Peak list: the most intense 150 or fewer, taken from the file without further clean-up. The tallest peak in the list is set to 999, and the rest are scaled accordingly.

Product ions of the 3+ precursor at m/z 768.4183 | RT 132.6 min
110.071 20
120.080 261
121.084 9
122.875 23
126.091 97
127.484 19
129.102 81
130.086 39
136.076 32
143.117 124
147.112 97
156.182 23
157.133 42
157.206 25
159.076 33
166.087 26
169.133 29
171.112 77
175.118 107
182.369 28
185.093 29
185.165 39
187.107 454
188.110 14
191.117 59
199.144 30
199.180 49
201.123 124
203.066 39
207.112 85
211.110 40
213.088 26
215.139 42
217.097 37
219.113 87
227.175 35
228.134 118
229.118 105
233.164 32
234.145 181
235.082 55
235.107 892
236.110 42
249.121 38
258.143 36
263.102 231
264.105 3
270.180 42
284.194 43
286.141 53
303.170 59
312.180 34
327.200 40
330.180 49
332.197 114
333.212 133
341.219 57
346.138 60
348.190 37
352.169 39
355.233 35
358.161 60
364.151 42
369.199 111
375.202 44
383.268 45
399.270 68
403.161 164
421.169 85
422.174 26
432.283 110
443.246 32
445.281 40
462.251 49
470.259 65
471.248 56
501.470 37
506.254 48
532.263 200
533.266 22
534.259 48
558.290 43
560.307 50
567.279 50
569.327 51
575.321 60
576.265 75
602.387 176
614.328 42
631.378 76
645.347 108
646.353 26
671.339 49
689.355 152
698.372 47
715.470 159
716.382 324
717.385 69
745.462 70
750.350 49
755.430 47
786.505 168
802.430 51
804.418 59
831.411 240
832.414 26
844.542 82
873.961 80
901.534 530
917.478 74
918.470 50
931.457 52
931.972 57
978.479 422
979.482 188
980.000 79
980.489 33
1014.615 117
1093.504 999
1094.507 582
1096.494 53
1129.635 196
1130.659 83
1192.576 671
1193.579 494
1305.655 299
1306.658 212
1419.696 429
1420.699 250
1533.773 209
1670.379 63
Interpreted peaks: {"147.112": "y1", "234.145": "y2", "333.212": "y3", "432.283": "y4", "602.387": "y5", "715.470": "y6", "786.505": "y7", "901.534": "y8", "1014.615": "y9", "1129.635": "y10", "219.113": "b2", "332.197": "b3", "445.281": "b4", "560.307": "b5", "689.355": "b6", "802.430": "b7", "129.102": "y1-H2O", "130.086": "y1-NH3", "671.339": "b6-H2O", "191.117": "a2", "258.143": "internal SGL", "286.141": "internal GLD", "355.233": "internal ALK[Acetyl]", "358.161": "internal LDE", "383.268": "internal LK[Acetyl]V", "470.259": "internal DALK[Acetyl]", "120.080": "imm(F)", "126.091": "imm(K(ac)-NH3)", "143.117": "imm(K(ac))", "121.084": "imm(F) 13C"}
Peptide candidates:
1. FAILDEIDSGLDIDALK[Acetyl]VVSK - 90%
Modified residues: acetylation on K17
Precursor mass error: +1.0 ppm
Matched intensity: 23%
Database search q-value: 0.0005
Precursor neutral mass: 2302.233 Da
Order not fixed by the main ion series: F1-A2, D8-L11

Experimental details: This sample is of Staphylococcus aureus origin. The protease used was trypsin. Mass spectrometer: Orbitrap Fusion Lumos.